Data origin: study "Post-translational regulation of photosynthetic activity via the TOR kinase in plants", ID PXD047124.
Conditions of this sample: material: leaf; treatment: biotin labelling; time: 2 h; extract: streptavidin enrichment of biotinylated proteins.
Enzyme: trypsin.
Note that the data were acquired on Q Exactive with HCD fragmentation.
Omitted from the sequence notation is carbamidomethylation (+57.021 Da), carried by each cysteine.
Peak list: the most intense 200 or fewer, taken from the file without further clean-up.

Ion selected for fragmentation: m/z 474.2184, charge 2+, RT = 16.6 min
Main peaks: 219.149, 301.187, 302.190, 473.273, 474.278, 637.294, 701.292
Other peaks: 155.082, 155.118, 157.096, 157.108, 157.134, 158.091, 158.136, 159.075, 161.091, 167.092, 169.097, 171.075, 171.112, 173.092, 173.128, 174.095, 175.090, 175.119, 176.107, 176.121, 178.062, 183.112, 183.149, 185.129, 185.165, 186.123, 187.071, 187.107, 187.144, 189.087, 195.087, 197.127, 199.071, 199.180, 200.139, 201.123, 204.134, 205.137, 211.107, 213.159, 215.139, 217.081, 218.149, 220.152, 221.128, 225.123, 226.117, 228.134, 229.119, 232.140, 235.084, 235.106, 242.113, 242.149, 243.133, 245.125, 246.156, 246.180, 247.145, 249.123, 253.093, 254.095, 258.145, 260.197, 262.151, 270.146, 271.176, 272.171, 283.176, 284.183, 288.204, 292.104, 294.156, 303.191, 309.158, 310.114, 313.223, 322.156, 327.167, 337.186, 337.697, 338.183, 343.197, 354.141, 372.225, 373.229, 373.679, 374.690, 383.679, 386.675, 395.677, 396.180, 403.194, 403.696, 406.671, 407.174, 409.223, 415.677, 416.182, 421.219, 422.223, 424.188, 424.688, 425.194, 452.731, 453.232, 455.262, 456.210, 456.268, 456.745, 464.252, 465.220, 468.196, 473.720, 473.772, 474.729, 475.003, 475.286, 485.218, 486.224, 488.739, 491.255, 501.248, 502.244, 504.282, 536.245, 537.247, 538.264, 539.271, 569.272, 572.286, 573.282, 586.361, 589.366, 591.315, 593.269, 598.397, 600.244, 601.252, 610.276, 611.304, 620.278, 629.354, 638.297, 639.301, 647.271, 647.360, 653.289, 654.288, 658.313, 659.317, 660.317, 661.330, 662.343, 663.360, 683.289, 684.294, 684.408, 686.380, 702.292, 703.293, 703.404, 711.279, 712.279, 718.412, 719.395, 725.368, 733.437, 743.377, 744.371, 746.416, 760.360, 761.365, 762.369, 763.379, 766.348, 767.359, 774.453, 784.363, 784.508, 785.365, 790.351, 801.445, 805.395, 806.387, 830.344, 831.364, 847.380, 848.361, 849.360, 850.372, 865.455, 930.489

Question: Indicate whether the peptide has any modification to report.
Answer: Yes. Modification list: oxidation on M6.

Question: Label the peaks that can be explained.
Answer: {"175.119": "y1 +R", "322.156": "y2 +M[+15.9949]", "485.218": "y3 +Y", "600.244": "y4 +D", "701.292": "y5 +T", "848.361": "y6 +F", "247.145": "b2 +VF", "157.108": "y1-18", "158.091": "y1-17", "421.219": "y3-64", "468.196": "y3-17", "536.245": "y4-64", "637.294": "y5-64", "784.363": "y6-64", "830.344": "y6-18", "415.677": "y6-18^2", "219.149": "a2", "176.121": "y1 iso1", "220.152": "a2 iso1", "416.182": "y6-18^2 iso1", "422.223": "y3-64 iso1", "486.224": "y3 iso1", "537.247": "y4-64 iso1", "601.252": "y4 iso1", "638.297": "y5-64 iso1", "639.301": "y5-64 iso2", "702.292": "y5 iso1", "703.293": "y5 iso2", "785.365": "y6-64 iso1", "849.360": "y6 iso1"}

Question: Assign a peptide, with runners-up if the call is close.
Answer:
#1 VFTDYM[+15.9949]R	confident